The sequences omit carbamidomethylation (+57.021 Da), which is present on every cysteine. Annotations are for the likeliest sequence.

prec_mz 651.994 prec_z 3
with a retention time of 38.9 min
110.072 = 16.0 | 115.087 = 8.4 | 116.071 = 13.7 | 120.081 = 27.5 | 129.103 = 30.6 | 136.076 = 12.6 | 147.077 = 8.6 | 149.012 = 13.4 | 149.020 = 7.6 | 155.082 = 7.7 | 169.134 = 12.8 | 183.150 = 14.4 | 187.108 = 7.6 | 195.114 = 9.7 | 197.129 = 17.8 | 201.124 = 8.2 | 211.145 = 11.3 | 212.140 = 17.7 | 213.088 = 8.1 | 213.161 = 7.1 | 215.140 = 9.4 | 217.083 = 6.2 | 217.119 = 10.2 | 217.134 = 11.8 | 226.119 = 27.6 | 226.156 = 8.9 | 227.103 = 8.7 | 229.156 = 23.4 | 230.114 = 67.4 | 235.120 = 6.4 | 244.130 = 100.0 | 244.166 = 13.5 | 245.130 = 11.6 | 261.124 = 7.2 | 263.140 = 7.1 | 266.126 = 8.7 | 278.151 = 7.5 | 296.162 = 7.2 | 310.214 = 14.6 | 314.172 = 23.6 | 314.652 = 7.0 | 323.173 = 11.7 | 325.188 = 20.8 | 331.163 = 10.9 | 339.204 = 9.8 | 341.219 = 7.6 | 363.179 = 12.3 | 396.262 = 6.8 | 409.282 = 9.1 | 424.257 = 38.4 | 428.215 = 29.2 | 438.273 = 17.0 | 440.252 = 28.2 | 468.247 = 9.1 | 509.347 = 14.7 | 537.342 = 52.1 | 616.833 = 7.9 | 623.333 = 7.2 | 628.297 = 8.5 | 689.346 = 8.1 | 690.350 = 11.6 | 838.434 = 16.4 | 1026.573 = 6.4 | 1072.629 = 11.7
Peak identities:
428.215 → y4
120.081 → imm F
838.434 → b7
110.072 → imm H
363.179 → b3
690.350 → b12++
331.163 → y3
468.247 → b8++
266.126 → b2
628.297 → b5
616.833 → b11++
314.652 → b5++
217.083 → y2-NH3
Leading candidate: HQPHQPLPPTVM(ox)FPPQS
Probability correct: 99%
Modified residues: oxidation on M12
Chemical formula: C89H132N24O24S
Monoisotopic mass: 1952.9567 Da
Intensity explained: 17%
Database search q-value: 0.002
Neutral mass: 1952.960 Da
Residues whose order the peaks leave open: H1-Q2, H4-Q5, P6-L7, P9-V11, P15-S17

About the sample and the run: The material is from Faecalibacterium duncaniae. Experimental condition: strain: A2-165; medium: BHIS-GAC (brain heart infusion, yeast extract, glucose, acetate, cysteine); material: culture supernatant; extract: Oasis HLB solid-phase extraction, 10 kDa filtrate (peptides); time: 25 h (late stationary phase). The peptides were not produced by a protease digestion step. Spectra from Orbitrap Fusion Lumos, fragmentation method HCD.